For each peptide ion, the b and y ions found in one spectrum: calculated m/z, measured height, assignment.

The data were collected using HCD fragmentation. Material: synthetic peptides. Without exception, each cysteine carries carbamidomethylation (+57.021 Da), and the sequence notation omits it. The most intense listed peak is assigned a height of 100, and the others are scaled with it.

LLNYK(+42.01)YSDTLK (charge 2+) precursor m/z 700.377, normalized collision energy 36
147.113, 22 y1
227.175, 56 b2
260.197, 16 y2
341.218, 26 b3
361.245, 32 y3
448.740, 4 y7^2
476.271, 20 y4
504.282, 4 b4
530.271, 5 y8^2
563.304, 55 y5
674.387, 1 b5
726.367, 100 y6
896.472, 66 y7
1059.536, 38 y8
1173.579, 43 y9
1286.663, 5 y10

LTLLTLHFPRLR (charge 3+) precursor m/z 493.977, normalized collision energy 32
175.119, 16 y1
215.139, 17 b2
288.203, 7 y2
328.223, 5 b3
413.246, 8 y6^2
469.788, 10 y7^2
470.287, 3 b8^2
520.312, 57 y8^2
541.357, 8 y4
576.854, 70 y9^2
633.396, 100 y10^2
683.919, 65 y11^2
688.425, 8 y5
825.484, 2 y6

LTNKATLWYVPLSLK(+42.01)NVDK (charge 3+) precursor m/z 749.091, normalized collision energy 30
147.113, 8 y1
215.139, 5 b2
262.140, 4 y2
457.277, 1 b4
464.766, 6 b8^2
475.251, 7 y4
528.314, 56 b5
546.298, 10 b9^2
577.843, 3 y10^2
595.832, 2 b10^2
629.362, 2 b6
645.357, 10 y5
742.446, 8 b7
758.441, 5 y6
845.473, 32 y7
928.525, 23 b8
958.557, 11 y8
1055.609, 100 y9
1091.588, 23 b9
1154.678, 5 y10
1190.657, 12 b10

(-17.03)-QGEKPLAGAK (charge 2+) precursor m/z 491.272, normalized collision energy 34
147.113, 28 y1
169.061, 2 b2
218.150, 9 y2
275.171, 17 y3
278.676, 1 y6^2
298.103, 2 b3
342.724, 8 y7^2
346.208, 23 y4
354.190, 1 b7^2
426.198, 5 b4
435.756, 1 y9^2
459.293, 9 y5
523.251, 3 b5
556.345, 100 y6
636.335, 7 b6
684.440, 5 y7
707.372, 5 b7
764.394, 9 b8
835.431, 7 b9

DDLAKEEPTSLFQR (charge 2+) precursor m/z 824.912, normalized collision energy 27
175.119, 8 y1
231.061, 6 b2
303.178, 4 y2
344.145, 51 b3
415.182, 35 b4
450.246, 9 y3
543.277, 6 b5
563.330, 3 y4
617.825, 53 y10^2
650.362, 4 y5
653.344, 33 y11^2
672.320, 29 b6
709.886, 43 y12^2
751.410, 4 y6
767.399, 27 y13^2
801.362, 37 b7
848.462, 100 y7
977.505, 49 y8
999.463, 1 b9
1086.495, 1 b10
1106.548, 67 y9
1199.579, 2 b11
1234.643, 18 y10
1305.680, 5 y11

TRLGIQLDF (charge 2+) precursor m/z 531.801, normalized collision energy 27
166.086, 67 y1
258.156, 13 b2
271.176, 1 b5^2
281.113, 68 y2
335.206, 27 b6^2
371.240, 5 b3
391.748, 12 b7^2
394.197, 9 y3
428.262, 6 b4
449.261, 15 b8^2
522.256, 5 y4
541.346, 52 b5
669.404, 100 b6
782.488, 73 b7
805.445, 3 y7
897.515, 81 b8

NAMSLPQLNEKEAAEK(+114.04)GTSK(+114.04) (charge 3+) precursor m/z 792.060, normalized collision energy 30
186.087, 23 b2
261.156, 7 y1
317.128, 17 b3
348.188, 10 y2
404.160, 6 b4
449.235, 3 y3
506.257, 10 y4
517.244, 2 b5
748.395, 7 y5
760.371, 2 y12^2
816.913, 4 y13^2
877.437, 5 y6
880.942, 1 y14^2
929.469, 100 y15^2
948.474, 5 y7
986.011, 12 y16^2
1019.512, 3 y8
1029.527, 28 y17^2
1095.047, 20 y18^2
1130.566, 2 y19^2
1148.554, 2 y9
1276.649, 1 y10
1519.735, 2 y12
1632.819, 1 y13

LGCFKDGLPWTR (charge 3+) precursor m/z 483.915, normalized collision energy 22
171.113, 5 b2
276.167, 4 y2
280.153, 100 y4^2
331.143, 5 b3
361.171, 1 b6^2
389.681, 2 b7^2
446.223, 7 b8^2
462.246, 9 y3
478.212, 3 b4
486.767, 1 y8^2
494.750, 1 b9^2
559.299, 63 y4
560.301, 21 y9^2
606.307, 1 b5
640.316, 14 y10^2
668.827, 26 y11^2
721.334, 2 b6
778.355, 9 b7
891.439, 18 b8

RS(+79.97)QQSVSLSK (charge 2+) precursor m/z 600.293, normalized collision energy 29
147.113, 48 y1
234.145, 100 y2
324.107, 17 b2
347.229, 16 y3
427.182, 7 b7^2
434.261, 47 y4
580.224, 11 b4
620.361, 9 y6
766.324, 13 b6
853.356, 17 b7
876.479, 12 y8
966.440, 21 b8
1053.472, 11 b9

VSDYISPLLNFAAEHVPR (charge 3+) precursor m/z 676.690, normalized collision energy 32
175.119, 8 y1
187.108, 23 b2
254.653, 2 y4^2
272.172, 53 y2
302.135, 52 b3
371.240, 17 y3
390.212, 2 y7^2
463.746, 2 y8^2
465.198, 17 b4
508.299, 22 y4
520.767, 6 y9^2
577.309, 23 y10^2
633.851, 12 y11^2
637.342, 19 y5
682.378, 100 y12^2
708.379, 35 y6
725.894, 93 y13^2
779.416, 50 y7
782.436, 18 y14^2
863.967, 6 y15^2
875.451, 2 b8
921.481, 8 y16^2
926.484, 42 y8
927.475, 20 b17^2
964.997, 7 y17^2
1040.527, 74 y9
1153.611, 33 y10
1266.695, 9 y11
1363.748, 32 y12
1450.780, 16 y13